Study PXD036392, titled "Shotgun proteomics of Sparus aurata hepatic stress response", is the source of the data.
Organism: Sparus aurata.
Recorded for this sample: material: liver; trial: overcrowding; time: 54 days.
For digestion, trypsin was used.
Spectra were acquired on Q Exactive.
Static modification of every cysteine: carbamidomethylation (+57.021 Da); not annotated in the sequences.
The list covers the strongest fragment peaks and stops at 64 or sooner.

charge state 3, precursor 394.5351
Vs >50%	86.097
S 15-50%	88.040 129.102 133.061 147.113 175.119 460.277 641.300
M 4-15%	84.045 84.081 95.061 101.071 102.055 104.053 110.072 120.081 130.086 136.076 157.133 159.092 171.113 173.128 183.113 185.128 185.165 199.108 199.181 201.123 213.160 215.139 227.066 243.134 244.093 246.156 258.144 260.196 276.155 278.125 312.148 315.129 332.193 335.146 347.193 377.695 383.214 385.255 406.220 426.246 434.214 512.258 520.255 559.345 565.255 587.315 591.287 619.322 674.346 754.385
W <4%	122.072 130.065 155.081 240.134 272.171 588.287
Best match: DQALIEEHAR (confident)
Mods: none
Calculated mass: 1180.5836 Da
Mass error: -0.2 ppm
Share of listed intensity explained: 38%
Bonds covered: 8 of 9
Taxon: Sparus aurata
Neutral mass: 1180.583 Da
Order not shown by the fragments: D1-Q2
Labelled peaks: 175.119 = y1 | 246.156 = y2 | 383.214 = y3 | 512.258 = y4 | 641.300 = y5 | 754.385 = y6 | 377.695 = y6^2 | 244.093 = b2 | 315.129 = b3 | 312.148 = y5-H2O^2 | 227.066 = b2-NH3 | 88.040 = a1 | 84.045 = imm(E-H2O) | 86.097 = imm(L/I) | 101.071 = imm(Q) | 102.055 = imm(E) | 110.072 = imm(H)